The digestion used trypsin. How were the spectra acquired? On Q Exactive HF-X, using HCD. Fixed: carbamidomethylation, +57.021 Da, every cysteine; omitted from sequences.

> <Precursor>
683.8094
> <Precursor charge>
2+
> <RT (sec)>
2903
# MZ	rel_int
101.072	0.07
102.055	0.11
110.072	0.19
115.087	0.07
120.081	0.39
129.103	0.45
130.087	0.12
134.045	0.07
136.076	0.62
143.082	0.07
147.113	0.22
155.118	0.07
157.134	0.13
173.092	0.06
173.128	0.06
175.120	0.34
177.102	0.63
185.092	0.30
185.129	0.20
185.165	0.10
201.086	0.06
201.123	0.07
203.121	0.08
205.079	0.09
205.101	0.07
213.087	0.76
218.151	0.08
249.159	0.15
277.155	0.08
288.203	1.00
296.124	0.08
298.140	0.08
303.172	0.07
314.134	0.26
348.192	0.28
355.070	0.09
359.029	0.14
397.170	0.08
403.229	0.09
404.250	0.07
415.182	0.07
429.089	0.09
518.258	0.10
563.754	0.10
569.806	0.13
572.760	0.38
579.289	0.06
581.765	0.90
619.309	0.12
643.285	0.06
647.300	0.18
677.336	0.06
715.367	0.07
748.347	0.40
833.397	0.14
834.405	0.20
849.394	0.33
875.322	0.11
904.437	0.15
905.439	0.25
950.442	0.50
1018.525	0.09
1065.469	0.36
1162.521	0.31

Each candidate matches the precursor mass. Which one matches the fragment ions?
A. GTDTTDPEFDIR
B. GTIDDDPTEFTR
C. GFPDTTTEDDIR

C: GFPDTTTEDDIR. b and y ions matched to peaks: 3 for A, 1 for B and 11 for C.

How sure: firm, 99%
Explained peaks: y2 (288.203), y10^2 (581.765), PD internal (213.087), a2 (177.102), y8 (950.442), y6 (748.347), imm. F (120.081), y10-H2O^2 (572.760), y9 (1065.469), y1 (175.120), y7 (849.394), y10 (1162.521), PD-CO internal (185.092), PDT internal (314.134), y5 (647.300), imm. E (102.055), y4 (518.258), y3 (403.229), PDT-H2O internal (296.124), PDTT internal (415.182)